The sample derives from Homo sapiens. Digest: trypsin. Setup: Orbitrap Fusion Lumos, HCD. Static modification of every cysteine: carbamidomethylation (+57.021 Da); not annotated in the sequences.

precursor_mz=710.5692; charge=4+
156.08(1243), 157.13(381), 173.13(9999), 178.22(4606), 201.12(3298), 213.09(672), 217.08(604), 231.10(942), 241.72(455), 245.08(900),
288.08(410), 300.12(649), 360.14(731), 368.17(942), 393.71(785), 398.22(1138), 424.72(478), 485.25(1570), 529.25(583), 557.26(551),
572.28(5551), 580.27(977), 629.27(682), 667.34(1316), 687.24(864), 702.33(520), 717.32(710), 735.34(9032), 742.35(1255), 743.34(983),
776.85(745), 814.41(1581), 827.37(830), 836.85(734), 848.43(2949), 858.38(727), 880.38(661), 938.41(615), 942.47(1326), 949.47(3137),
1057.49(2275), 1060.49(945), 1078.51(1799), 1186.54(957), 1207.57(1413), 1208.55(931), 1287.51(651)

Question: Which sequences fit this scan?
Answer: SLLSHEFQDETDTEEETLYSSK(gg)H (99%)

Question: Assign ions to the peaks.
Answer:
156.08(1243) y1, 157.13(381) ?, 173.13(9999) a2, 178.22(4606) ?, 201.12(3298) b2, 213.09(672) ET-H2O internal, 217.08(604) TD internal, 231.10(942) ET internal, 241.72(455) ?, 245.08(900) DE internal,
288.08(410) ?, 300.12(649) ?, 360.14(731) ?, 368.17(942) y5++, 393.71(785) ?, 398.22(1138) y2, 424.72(478) y6++, 485.25(1570) y3, 529.25(583) b9++, 557.26(551) ?,
572.28(5551) y4, 580.27(977) YSSK(gg) internal, 629.27(682) ?, 667.34(1316) b6, 687.24(864) ?, 702.33(520) ?, 717.32(710) ?, 735.34(9032) y5, 742.35(1255) ?, 743.34(983) ?,
776.85(745) y12++, 814.41(1581) b7, 827.37(830) y13++, 836.85(734) ?, 848.43(2949) y6, 858.38(727) ?, 880.38(661) y21+++, 938.41(615) ?, 942.47(1326) b8, 949.47(3137) y7,
1057.49(2275) b9, 1060.49(945) ?, 1078.51(1799) y8, 1186.54(957) b10, 1207.57(1413) y9, 1208.55(931) ?, 1287.51(651) ?

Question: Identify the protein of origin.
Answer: Carboxypeptidase D (CPD, O75976), residues 1358 to 1380.

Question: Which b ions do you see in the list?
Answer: b2, b6, b7, b8, b9 and b10.

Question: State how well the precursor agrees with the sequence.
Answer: Calculated m/z 710.5690 implies an error of +0.3 ppm.